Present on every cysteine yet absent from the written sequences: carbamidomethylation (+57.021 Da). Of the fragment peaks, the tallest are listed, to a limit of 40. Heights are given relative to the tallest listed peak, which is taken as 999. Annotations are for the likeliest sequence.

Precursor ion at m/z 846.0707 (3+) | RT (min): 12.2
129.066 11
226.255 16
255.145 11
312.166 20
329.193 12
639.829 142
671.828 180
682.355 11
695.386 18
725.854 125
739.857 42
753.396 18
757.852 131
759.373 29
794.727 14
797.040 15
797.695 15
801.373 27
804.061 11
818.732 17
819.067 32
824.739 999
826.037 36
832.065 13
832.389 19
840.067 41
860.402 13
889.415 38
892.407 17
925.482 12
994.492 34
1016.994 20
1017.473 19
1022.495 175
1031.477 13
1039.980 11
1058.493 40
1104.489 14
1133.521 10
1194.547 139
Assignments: -
Top hit: no confident match

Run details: The digest was prepared with trypsin. The spectra were recorded on Orbitrap Exploris 480.